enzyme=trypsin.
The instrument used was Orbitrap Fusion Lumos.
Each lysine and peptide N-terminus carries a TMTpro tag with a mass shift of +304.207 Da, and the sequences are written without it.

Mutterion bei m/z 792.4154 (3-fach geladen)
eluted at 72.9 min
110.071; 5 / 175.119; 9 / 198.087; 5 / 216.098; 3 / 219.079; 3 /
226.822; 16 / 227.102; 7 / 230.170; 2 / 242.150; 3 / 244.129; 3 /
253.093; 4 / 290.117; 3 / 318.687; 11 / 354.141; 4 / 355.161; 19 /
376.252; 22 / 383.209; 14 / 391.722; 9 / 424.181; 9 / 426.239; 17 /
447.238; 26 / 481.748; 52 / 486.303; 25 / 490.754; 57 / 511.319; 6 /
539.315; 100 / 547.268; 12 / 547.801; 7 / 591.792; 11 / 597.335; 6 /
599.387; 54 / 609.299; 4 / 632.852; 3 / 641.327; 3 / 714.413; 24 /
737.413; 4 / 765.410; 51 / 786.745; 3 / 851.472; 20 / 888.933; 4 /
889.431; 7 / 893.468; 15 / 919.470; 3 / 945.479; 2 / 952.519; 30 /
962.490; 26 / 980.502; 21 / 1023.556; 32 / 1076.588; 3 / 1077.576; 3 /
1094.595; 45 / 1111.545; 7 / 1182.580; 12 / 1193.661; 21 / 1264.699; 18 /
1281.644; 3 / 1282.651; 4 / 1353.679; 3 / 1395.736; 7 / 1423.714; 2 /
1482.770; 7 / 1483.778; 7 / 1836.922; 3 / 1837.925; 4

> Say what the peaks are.
y(1) +R = 175.119, y(4) +PTL = 486.303, y(5) +L = 599.387, y(6) +D = 714.413, y(7) +H = 851.472, y(7)^2+ = 426.239, y(8) +T = 952.519, y(9) +A = 1023.556, y(10) +A = 1094.595, y(10)^2+ = 547.801, y(11) +V = 1193.661, y(11)^2+ = 597.335, y(12) +A = 1264.699, y(12)^2+ = 632.852, y(13) +M = 1395.736, y(14) +S = 1482.770, y(17) +PEQ = 1836.922, b(1) +A = 376.252, b(2) +Y = 539.315, b(4) +PE = 765.410, b(5) +Q = 893.468, b(6) +S = 980.502, b(7) +M = 1111.545, b(8) +A = 1182.580, b(9) +V = 1281.644, b(11) +AA = 1423.714, b(14)^2+ +THD = 888.933, b(15)^2+ +L = 945.479, y(10)-H2O = 1076.588, y(10)-NH3 = 1077.576, b(6)-H2O = 962.490, a(2) = 511.319, a(4) = 737.413, precursor-NH3^3+ = 786.745, internal QS-H2O = 198.087, internal QS = 216.098, internal SM = 219.079, internal PE = 227.102, internal AVA = 242.150, internal AAT = 244.129, internal HD = 253.093, internal SMA = 290.117, internal THD = 354.141, internal PEQ = 355.161, imm(H) = 110.071, b(14)^2+ 13C = 889.431, b(9) 13C = 1282.651, y(14) 13C = 1483.778, y(17) 13C = 1837.925

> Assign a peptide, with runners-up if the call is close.
AYPEQSMAVAATHDLPTLR (99%)

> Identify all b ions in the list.
b1, b2, b4, b5, b6, b7, b8, b9, b11, b14 and b15.

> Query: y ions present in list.
y1, y4, y5, y6, y7, y8, y9, y10, y11, y12, y13, y14 and y17.

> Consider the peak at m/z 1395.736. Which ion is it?
The signal at m/z 1395.736 is annotated y(13): the last 13 residues (MAVAATHDLPTLR), charge 1+.

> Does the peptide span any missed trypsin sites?
No, none.